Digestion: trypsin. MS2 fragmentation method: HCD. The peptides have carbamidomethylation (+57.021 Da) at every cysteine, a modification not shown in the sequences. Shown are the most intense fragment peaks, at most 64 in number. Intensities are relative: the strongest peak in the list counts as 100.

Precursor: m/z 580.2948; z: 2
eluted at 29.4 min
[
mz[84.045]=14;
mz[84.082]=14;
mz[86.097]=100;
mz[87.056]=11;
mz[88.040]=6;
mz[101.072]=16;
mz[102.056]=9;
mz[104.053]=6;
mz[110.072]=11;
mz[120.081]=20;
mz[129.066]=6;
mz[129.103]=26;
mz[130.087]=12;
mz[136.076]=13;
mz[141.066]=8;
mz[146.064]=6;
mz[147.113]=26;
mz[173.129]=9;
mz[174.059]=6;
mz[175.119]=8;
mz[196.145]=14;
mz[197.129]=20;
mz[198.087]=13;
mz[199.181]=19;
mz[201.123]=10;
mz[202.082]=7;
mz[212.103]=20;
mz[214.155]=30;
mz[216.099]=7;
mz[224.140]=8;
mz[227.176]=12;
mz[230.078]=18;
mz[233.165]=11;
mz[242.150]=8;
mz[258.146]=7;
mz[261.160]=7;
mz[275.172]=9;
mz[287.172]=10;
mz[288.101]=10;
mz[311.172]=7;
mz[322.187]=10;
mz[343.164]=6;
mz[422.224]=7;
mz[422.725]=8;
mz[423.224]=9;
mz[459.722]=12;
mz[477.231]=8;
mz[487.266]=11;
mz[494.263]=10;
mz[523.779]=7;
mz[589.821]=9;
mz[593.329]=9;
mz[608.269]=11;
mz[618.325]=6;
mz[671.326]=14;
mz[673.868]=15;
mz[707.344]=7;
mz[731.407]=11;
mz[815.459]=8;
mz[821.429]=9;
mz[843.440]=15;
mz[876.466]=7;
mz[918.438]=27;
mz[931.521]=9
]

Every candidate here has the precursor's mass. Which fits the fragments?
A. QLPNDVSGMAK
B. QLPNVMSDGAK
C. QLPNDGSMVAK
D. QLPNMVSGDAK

B.

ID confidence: secure, 99%
Fragment ions: 84.045 immonium Q-NH3; 84.082 immonium K-NH3; 86.097 immonium L/I; 87.056 immonium N; 88.040 immonium D; 101.072 a1; 104.053 immonium M; 129.103 y1-H2O; 130.087 y1-NH3; 147.113 y1; 201.123 y2-NH3; 214.155 a2; 224.140 b2-H2O; 242.150 b2; 258.146 y3-NH3; 275.172 y3; 311.172 int. PNV; 459.722 y9++; 477.231 y5; 608.269 y6; 707.344 y7; 918.438 y9